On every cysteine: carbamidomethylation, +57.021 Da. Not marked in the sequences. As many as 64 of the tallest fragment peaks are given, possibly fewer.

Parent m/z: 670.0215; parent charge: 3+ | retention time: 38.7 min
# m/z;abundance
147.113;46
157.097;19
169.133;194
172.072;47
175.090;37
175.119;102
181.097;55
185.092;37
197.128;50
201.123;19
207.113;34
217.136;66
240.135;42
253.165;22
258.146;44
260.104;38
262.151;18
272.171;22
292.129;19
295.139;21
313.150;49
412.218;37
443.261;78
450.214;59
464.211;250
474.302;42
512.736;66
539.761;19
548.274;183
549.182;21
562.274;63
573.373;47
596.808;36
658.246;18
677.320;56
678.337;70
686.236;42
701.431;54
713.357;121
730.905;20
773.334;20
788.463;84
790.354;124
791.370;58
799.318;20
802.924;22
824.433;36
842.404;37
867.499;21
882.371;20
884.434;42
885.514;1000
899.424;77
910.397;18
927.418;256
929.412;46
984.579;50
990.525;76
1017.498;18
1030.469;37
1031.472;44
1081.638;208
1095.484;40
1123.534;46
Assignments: {"175.119": "y1 +R", "262.151": "y2 +S", "474.302": "y4 +IV", "573.373": "y5 +V", "701.431": "y6 +Q", "788.463": "y7 +S", "885.514": "y8 +P", "443.261": "y8++", "984.579": "y9 +V", "1081.638": "y10 +P", "790.354": "b6", "927.418": "b7 +H", "464.211": "b7++", "512.736": "b8++ +P", "1123.534": "b9 +V", "562.274": "b9++", "867.499": "y8-H2O", "773.334": "b6-NH3", "910.397": "b7-NH3", "899.424": "a7", "157.097": "internal PS-CO", "169.133": "internal PV-CO", "185.092": "internal PS", "197.128": "internal PV", "260.104": "internal CV", "295.139": "internal PSQ-H2O", "313.150": "internal PSQ", "412.218": "internal VPSQ", "549.182": "internal CCVE"}
Assignment: KLCCVEHPVPSQVIVSR (99%)
Modified residues: only the fixed ones | Monoisotopic mass: 2007.0394 Da | Mass error: +1.6 ppm | Intensity explained: 66% | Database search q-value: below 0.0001 | Protein: Piwi (DPMN_150059, A0A9D4J1P3) | Species: Dreissena polymorpha | Precursor neutral mass: 2007.043 Da

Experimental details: The sample comes from Dreissena polymorpha. Digestion was done with trypsin. These spectra were measured on Q Exactive.